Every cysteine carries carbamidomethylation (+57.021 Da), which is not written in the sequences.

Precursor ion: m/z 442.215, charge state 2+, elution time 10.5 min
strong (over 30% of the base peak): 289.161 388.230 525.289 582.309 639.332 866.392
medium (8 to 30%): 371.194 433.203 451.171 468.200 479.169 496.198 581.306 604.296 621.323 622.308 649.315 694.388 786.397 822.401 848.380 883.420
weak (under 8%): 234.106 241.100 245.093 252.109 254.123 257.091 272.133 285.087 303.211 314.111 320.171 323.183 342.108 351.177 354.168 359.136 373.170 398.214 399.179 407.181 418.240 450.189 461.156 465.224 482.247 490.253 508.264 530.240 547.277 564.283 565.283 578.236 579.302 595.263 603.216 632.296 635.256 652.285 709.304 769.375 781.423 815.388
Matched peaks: y3+ 289.161, y4+ 388.230, y5+ 525.289, y6+ 582.309, y7+ 639.332, y7++ 320.171, y8+ 786.397, b2+ 245.093, b4+ 359.136, b5+ 496.198, b6+ 595.263, b7+ 652.285, b8+ 709.304, y3-NH3+ 272.133, y5-NH3+ 508.264, y6-NH3+ 565.283, y7-NH3+ 622.308, y8-NH3+ 769.375, b3-NH3+ 285.087, b4-NH3+ 342.108, b5-NH3+ 479.169, b6-NH3+ 578.236, b7-NH3+ 635.256, a5+ 468.200, precursor-H2O++ 433.203, precursor+ 883.420, GGH internal 252.109, GGHV internal 351.177, FGGH internal 399.179
Best match: N[Ammonia-loss]FGGHVGGR
Conf.: good
Monoisotopic mass: 882.4096 Da | Explained intensity: 66% | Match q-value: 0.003

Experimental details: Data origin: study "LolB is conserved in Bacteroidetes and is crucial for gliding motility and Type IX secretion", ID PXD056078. The specimen is from Flavobacterium johnsoniae. The peptides come from proteins digested with trypsin. Acquisition was done on timsTOF Pro.